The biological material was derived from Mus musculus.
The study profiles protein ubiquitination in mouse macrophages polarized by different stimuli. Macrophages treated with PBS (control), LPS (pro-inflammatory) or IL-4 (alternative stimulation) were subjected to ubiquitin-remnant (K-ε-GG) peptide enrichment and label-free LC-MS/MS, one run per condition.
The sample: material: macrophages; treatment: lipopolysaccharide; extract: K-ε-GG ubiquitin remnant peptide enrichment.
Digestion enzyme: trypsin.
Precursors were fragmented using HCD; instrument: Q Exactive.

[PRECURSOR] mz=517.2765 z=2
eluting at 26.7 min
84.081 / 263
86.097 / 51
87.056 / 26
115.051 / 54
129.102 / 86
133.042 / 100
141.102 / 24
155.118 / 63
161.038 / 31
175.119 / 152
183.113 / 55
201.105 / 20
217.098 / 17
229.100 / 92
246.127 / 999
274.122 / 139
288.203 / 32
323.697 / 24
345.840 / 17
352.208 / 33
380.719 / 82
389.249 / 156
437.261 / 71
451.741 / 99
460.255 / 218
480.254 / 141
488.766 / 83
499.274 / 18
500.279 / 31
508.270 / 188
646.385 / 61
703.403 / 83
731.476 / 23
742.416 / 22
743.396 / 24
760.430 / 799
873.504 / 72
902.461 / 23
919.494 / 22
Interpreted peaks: {"y1 +R": 175.119, "y2 +L": 288.203, "y3 +T": 389.249, "y5 +K(+114.04)E": 760.430, "y5^2": 380.719, "y6^2 +I": 437.261, "b2 +C(+57.02)I": 274.122, "y4-18": 500.279, "y5-18": 742.416, "a1": 133.042, "a2": 246.127, "precursor-18^2": 508.270, "imm L/I": 86.097}
Proposed sequence: C(+57.02)IK(+114.04)ETLR
Posterior probability: 99%
Calculated mass: 1032.5386 Da
Backbone bonds with an ion: 5 of 6
Precursor neutral mass: 1032.538 Da